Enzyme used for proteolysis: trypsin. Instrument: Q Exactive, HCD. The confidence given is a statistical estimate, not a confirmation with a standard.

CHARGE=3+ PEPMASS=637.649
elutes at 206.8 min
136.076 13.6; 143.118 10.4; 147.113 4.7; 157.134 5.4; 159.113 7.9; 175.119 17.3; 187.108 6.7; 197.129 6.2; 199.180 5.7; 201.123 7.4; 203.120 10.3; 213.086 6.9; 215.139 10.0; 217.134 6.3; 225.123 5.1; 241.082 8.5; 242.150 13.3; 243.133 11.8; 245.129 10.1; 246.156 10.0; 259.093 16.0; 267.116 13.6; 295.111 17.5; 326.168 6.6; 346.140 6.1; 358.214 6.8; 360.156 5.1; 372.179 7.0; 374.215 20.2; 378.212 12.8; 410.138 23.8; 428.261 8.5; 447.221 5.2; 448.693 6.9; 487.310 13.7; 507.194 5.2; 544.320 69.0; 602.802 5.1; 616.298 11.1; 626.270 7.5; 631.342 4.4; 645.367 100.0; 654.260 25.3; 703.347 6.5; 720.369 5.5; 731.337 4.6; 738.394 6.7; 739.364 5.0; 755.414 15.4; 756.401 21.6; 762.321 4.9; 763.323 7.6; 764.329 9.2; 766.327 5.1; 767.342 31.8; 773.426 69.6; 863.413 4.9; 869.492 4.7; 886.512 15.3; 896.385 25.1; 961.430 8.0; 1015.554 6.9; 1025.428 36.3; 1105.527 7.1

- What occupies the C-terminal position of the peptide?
  Arginine (R).

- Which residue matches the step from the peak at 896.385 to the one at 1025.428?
  The step is 129.043; glutamate (E) has residue mass 129.043 and matches it.

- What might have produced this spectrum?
  M(+15.99)FDPFLEELQTGIQAR
Estimated confidence: confident, 99%

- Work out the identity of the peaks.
  * 175.12 = y1
* 246.16 = y2
* 374.22 = y3
* 544.32 = y5
* 645.37 = y6
* 773.43 = y7
* 886.51 = y8
* 1015.55 = y9
* 295.11 = b2
* 410.14 = b3
* 507.19 = b4
* 654.26 = b5
* 767.34 = b6
* 896.39 = b7
* 1025.43 = b8
* 755.41 = y7-H2O
* 756.40 = y7-NH3
* 378.21 = y7-H2O++
* 869.49 = y8-NH3
* 346.14 = b3-CH4SO
* 703.35 = b6-CH4SO
* 961.43 = b8-CH4SO
* 267.12 = a2
* 213.09 = int DP
* 215.14 = int LE-CO
* 217.13 = int PF-CO
* 225.12 = int LE-H2O
* 241.08 = int EE-H2O
* 242.15 = int LQ
* 243.13 = int LE
* 245.13 = int PF
* 259.09 = int EE
* 358.21 = int PFL
* 360.16 = int FDP
* 372.18 = int LEE
* 616.30 = int PFLEE

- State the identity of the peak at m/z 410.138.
  Assignment for m/z 410.138: b3, i.e. the first 3 residues (MFD), charge 1+.

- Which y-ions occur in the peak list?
  y1, y2, y3, y5, y6, y7, y8 and y9.

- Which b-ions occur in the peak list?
  b2, b3, b4, b5, b6, b7 and b8.